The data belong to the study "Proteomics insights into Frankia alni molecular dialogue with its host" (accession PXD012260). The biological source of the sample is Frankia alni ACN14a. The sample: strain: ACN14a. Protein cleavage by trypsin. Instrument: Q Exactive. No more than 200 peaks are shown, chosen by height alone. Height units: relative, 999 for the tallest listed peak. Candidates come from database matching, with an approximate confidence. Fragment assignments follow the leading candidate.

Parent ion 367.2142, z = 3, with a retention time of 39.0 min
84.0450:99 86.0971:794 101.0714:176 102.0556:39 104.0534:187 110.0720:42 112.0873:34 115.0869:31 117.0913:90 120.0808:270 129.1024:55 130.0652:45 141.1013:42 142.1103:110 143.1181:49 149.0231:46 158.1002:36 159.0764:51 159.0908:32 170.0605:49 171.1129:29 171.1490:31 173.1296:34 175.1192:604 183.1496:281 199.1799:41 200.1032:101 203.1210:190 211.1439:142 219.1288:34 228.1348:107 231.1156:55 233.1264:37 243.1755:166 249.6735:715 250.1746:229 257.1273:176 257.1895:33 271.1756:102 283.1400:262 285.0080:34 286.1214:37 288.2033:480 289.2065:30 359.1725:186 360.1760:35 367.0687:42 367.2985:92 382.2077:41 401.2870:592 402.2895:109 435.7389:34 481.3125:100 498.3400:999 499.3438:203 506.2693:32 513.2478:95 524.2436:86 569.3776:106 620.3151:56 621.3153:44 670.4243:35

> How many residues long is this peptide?
The peptide is 10 residues long.

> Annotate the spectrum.
imm. Q-NH3 at 84.0450, imm. L/I at 86.0971, imm. Q at 101.0714, imm. M at 104.0534, imm. R-NH3 at 112.0873, y1+ at 175.1192, int PL-CO at 183.1496, int QA at 200.1032, a2+ at 203.1210, int PL at 211.1439, int VQ at 228.1348, b2+ at 231.1156, y4++ at 249.6735, y4++ 13C at 250.1746, y2-NH3+ at 271.1756, y2+ at 288.2033, y2+ 13C at 289.2065, b3+ at 359.1725, b3+ 13C at 360.1760, y3+ at 401.2870, y3+ 13C at 402.2895, y4-NH3+ at 481.3125, y4+ at 498.3400, y4+ 13C at 499.3438, b5-H2O+ at 513.2478, y5+ at 569.3776, y6+ at 670.4243

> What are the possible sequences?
{"MVQATAPLLR": "near certain, 99%"}

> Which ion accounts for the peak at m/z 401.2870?
The ion y3+ accounts for m/z 401.2870: the last 3 residues (LLR), charge 1+.

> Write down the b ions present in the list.
b2 and b3.